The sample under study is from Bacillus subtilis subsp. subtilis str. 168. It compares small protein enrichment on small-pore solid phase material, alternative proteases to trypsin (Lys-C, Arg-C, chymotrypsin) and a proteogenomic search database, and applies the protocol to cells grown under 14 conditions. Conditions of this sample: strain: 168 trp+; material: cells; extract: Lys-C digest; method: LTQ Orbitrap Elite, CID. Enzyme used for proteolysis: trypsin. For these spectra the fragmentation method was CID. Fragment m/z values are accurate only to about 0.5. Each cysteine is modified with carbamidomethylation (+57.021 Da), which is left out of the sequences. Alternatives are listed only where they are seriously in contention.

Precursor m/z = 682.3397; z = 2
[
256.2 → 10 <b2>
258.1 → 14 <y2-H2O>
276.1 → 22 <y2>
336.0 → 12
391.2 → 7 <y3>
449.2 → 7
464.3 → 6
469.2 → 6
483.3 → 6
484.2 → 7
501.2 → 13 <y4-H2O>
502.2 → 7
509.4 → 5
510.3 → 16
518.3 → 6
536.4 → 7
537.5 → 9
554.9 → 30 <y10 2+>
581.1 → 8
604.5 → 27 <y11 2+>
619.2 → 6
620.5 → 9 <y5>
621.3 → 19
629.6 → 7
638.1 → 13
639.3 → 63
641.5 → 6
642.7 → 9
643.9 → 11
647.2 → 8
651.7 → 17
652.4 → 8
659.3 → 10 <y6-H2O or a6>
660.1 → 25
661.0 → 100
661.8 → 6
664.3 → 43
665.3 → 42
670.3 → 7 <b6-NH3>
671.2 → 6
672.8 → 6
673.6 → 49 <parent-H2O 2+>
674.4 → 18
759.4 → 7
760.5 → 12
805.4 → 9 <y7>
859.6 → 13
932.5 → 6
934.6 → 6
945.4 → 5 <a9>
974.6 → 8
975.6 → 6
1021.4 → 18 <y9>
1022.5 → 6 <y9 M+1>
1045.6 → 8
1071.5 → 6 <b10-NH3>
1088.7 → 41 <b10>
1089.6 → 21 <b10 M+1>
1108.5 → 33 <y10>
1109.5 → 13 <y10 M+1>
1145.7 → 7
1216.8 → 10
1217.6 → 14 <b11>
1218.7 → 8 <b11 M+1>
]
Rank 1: [+43.0058]-LVSSEQGTKDEK
Confidence in the match: high, 85%
Modified residues: carbamylation on the N-terminus | Formula: C55H94N16O24 | Protein match: Dihydrofolate reductase (dfrA, P11045) | Residues: 136-147 | Organism: Bacillus subtilis | Order not shown by the fragments: S4-E5, Q6-G7, T8-K9